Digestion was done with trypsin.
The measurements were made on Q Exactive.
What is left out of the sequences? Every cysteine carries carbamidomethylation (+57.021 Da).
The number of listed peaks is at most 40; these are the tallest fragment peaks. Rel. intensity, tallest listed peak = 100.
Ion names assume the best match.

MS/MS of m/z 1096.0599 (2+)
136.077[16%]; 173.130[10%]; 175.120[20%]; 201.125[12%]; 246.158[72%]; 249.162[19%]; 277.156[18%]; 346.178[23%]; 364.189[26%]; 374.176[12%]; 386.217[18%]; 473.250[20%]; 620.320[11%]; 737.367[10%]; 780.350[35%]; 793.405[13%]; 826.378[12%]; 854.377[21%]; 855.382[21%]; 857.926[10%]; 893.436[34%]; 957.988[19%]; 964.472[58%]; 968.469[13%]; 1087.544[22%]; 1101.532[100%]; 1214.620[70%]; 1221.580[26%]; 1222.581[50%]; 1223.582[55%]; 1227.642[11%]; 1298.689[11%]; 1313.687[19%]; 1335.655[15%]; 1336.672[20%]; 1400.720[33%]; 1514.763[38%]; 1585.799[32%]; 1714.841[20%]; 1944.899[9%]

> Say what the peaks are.
y1+ +R = 175.120 | y3+ +PN = 386.217 | y4+ +S = 473.250 | y5+ +F = 620.320 | y6+ +C = 780.350 | y7+ +L = 893.436 | y8+ +A = 964.472 | y9+ +H = 1101.532 | y10+ +I = 1214.620 | y11+ +V = 1313.687 | y12+ +S = 1400.720 | y13+ +N = 1514.763 | y14+ +A = 1585.799 | y14++ = 793.405 | y15+ +E = 1714.841 | y15++ = 857.926 | y17++ +SL = 957.988 | b2+ +LY = 277.156 | b3+ +S = 364.189 | b11+ = 1227.642 | b12+ +A = 1298.689 | b3-H2O+ = 346.178 | a2+ = 249.162 | precursor-NH3++ = 1087.544 | internal-SL-CO = 173.130 | internal-SL = 201.125 | imm(Y) = 136.077

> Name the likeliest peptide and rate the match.
1. LYSLEANSVIHALCFSPNR (99%)

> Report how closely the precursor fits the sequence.
Against the calculated m/z of 1096.0519, the error is +7.3 ppm.

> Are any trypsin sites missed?
No, none.

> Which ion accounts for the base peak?
Assignment for m/z 1101.532: y9+, i.e. the last 9 residues (HALCFSPNR), charge 1+.